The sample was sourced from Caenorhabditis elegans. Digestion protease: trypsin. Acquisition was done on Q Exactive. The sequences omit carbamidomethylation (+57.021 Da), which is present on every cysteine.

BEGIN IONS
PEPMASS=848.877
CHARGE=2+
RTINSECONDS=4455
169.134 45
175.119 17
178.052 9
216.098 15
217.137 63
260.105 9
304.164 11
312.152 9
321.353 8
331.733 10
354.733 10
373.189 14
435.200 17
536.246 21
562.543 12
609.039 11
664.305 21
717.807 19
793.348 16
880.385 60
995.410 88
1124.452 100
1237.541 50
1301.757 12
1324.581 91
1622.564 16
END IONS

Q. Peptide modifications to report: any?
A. No, there is none to report.

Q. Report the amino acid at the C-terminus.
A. R (arginine).

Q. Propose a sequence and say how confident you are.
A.
* LMQSLEDSEQTMER	almost certain, 99%

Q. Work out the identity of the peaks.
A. 1124.452 y9, 1324.581 y11, 995.410 y8, 217.137 a2, 880.385 y7, 1237.541 y10, 536.246 y4, 664.305 y5, 717.807 y12-H2O++, 435.200 y3, 175.119 y1, 793.348 y6, 216.098 int(QS), 373.189 b3, 304.164 y2, 260.105 int(MQ)

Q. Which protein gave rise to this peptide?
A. Myosin-2 (myo-2, P12845), residues 1043 to 1056.

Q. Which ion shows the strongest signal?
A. The ion y9 accounts for m/z 1124.452: the last 9 residues (EDSEQTMER), charge 1+.